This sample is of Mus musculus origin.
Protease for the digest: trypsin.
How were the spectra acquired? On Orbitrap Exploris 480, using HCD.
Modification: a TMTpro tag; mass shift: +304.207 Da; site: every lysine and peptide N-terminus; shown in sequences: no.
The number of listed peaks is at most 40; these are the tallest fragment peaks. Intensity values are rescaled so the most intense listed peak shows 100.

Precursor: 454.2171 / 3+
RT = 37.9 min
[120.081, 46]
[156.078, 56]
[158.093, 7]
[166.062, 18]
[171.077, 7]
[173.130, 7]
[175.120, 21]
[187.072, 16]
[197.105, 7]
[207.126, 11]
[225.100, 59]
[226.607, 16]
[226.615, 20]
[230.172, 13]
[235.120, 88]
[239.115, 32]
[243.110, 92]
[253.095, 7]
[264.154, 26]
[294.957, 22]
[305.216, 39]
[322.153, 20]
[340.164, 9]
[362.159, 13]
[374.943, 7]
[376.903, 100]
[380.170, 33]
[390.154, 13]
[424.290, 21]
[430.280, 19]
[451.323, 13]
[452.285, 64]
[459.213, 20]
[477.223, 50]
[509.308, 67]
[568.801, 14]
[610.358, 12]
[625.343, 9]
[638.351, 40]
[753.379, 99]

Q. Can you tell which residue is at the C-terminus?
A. H = histidine.

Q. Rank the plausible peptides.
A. FGEDMPHSH
Match confidence: confident, 99%

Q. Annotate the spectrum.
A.
y1: 156.078
y2: 243.110
y3: 380.170
y4: 477.223
y4++: 239.115
b1: 452.285
b2: 509.308
b3: 638.351
b4: 753.379
y2-H2O: 225.100
y3-H2O: 362.159
y4-H2O: 459.213
a1: 424.290
a3: 610.358
internal-GE: 187.072
internal-PH-CO: 207.126
internal-PH: 235.120
internal-PHS: 322.153
imm(F): 120.081
intact tag: 305.216

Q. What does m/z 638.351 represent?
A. For m/z 638.351, the assignment is b3: the first 3 residues (FGE), charge 1+.

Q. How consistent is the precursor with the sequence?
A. Referenced to the computed m/z of 454.2140, the error is +6.8 ppm.

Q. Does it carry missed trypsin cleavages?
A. Missed sites: 0.

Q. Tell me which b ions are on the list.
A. b1, b2, b3 and b4.